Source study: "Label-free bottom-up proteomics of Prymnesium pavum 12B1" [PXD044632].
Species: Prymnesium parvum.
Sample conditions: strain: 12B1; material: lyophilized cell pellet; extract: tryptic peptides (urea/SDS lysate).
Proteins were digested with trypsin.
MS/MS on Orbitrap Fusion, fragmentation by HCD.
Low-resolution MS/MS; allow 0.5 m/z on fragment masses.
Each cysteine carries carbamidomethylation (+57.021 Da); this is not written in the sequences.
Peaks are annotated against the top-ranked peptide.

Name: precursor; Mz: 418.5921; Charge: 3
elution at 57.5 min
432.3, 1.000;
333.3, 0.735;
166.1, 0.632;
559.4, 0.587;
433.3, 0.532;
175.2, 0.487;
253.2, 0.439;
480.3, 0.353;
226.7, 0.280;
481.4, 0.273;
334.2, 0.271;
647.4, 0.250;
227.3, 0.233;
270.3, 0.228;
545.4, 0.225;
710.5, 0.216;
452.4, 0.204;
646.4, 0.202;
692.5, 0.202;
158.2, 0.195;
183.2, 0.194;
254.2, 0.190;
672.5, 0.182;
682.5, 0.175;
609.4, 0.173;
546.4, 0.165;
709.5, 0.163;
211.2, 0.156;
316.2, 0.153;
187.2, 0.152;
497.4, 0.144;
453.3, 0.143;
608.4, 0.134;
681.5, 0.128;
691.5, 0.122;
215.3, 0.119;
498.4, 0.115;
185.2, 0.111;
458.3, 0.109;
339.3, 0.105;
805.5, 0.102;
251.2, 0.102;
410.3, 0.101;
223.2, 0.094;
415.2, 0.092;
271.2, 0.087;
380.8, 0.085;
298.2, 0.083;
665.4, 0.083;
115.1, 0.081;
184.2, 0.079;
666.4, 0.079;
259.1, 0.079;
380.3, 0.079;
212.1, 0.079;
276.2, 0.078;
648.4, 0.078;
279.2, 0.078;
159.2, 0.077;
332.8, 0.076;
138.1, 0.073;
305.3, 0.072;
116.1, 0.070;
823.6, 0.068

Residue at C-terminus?
Arginine, i.e. R.

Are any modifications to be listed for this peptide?
None.

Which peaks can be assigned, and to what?
y1 (175.2); y2 (276.2); y3 (333.3); y4 (432.3); y5 (545.4); y6 (646.4); b2 (270.3); b4 (480.3); b5 (608.4); b6 (709.5); y1-NH3 (158.2); y2-NH3 (259.1); y3-NH3 (316.2); y4-NH3 (415.2); b2-NH3 (253.2); b6-H2O (691.5); a3 (339.3); a4 or b8-H2O^2 (452.4)

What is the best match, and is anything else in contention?
1. LRPIQTLVGTR	0.99

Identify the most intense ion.
Ion y4 is the peak at m/z 432.3: the last 4 residues (VGTR), charge 1+.

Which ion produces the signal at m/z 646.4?
m/z 646.4 corresponds to y6, i.e. the last 6 residues (TLVGTR), charge 1+.

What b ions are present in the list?
b2, b4, b5 and b6.